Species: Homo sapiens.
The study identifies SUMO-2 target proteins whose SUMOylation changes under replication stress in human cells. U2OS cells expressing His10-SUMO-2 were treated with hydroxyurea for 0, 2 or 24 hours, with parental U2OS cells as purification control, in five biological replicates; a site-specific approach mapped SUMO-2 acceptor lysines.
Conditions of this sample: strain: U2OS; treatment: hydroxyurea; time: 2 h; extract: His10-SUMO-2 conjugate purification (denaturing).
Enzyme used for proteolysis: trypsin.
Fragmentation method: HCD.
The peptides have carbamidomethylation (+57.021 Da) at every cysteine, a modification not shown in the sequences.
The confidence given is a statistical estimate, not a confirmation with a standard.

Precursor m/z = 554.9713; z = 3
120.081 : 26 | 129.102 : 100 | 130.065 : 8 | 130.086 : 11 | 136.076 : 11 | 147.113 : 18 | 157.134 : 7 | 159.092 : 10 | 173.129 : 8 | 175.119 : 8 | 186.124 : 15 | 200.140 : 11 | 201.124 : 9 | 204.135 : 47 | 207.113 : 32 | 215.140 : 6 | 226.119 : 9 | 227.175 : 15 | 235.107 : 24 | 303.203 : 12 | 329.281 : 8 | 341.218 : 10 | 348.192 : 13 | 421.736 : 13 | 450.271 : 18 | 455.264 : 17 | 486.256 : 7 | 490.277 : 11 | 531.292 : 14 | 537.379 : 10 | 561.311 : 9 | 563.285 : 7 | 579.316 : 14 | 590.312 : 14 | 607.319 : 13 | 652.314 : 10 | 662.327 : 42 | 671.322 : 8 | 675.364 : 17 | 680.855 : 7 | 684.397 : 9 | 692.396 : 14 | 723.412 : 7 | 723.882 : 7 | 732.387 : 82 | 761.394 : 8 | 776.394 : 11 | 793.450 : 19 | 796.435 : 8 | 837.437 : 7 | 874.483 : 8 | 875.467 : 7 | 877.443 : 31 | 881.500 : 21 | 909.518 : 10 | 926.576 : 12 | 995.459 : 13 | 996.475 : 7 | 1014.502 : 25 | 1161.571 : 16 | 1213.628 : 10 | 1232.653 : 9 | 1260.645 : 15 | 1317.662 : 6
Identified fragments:
- y1, 147.113
- y2, 204.135
- y3, 303.203
- y4, 450.271
- y5, 579.316
- y6, 692.396
- y7, 793.450
- y11²⁺, 675.364
- y12²⁺, 732.387
- y13²⁺, 796.435
- b2, 200.140
- b8²⁺, 486.256
- b10, 1213.628
- b10²⁺, 607.319
- b11²⁺, 680.855
- y1-H2O, 129.102
- y1-NH3, 130.086
- y2-H2O, 186.124
- y9-NH3²⁺, 531.292
- imm F, 120.081
- imm W, 159.092
Candidate: AKNDRVWTLEFVGK (firm, 99%)
Modified residues: none; Theoretical neutral mass: 1661.8889 Da; Share of listed intensity explained: 47%; Organism: Homo sapiens; Order not shown by the fragments: D4-W7